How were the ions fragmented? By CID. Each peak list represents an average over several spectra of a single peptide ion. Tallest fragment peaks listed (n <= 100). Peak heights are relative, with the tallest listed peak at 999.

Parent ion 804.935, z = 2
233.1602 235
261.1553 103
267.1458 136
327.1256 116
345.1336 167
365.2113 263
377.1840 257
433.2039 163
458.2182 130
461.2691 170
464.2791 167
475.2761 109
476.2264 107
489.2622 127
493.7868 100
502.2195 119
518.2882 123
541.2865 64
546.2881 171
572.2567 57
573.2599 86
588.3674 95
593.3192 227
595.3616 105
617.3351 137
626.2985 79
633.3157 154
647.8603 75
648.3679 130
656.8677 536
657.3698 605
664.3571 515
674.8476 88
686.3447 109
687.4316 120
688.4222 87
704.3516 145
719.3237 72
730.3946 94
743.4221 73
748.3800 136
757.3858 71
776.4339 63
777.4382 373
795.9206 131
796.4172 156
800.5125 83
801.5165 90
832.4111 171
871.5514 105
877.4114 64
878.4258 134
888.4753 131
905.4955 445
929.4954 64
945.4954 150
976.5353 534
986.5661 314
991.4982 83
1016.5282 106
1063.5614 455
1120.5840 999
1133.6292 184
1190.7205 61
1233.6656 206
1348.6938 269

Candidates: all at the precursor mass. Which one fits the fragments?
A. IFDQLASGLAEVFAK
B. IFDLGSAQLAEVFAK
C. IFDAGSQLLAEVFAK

B: IFDLGSAQLAEVFAK.

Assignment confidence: firm, 99%
Fragment matches: 365.21 y3, 464.28 y4, 593.32 y5, 664.36 y6, 777.44 y7, 905.50 y8, 976.54 y9, 1063.56 y10, 1120.58 y11, 1233.67 y12, 617.34 y12 2+, 1348.69 y13, 674.85 y13 2+, 748.38 y14 2+, 261.16 b2, 489.26 b4, 546.29 b5, 633.32 b6, 704.35 b7, 832.41 b8, 945.50 b9, 1016.53 b10, 888.48 y8-NH3, 686.34 b7-H2O, 233.16 a2, 461.27 a4, 518.29 a5, 795.92 precursor-H2O 2+, 796.42 precursor-NH3 2+, 433.20 int. FDLG